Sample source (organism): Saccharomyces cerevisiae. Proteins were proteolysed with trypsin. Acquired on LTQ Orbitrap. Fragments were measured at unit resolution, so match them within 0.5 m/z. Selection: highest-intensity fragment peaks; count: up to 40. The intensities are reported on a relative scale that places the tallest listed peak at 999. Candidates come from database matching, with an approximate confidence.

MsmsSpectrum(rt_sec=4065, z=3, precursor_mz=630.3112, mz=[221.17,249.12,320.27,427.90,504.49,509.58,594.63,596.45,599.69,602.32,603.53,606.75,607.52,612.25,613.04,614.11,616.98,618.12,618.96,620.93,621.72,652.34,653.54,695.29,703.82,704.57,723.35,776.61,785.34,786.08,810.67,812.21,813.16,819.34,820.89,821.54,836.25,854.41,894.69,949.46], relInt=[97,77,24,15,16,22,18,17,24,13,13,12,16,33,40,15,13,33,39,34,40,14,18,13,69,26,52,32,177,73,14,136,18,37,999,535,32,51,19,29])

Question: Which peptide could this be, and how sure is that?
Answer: TFAYTNHTVMQEALEK[Label:13C(6)]
Conf.: confident, 99%

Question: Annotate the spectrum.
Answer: a2 = 221.17, b2 = 249.12, b3 = 320.27, y6 = 723.35, y13++ = 785.34, y14-H2O++ = 812.21, y14++ = 820.89, y7 = 854.41

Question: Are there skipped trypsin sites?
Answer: None present.

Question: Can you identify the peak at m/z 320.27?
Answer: m/z 320.27 is assigned as b3, that is, the first 3 residues (TFA), charge 1+.

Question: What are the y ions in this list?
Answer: y6, y7, y13 and y14.

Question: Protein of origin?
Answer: Glycogen phosphorylase (GPH1, P06738), residues 422 to 437.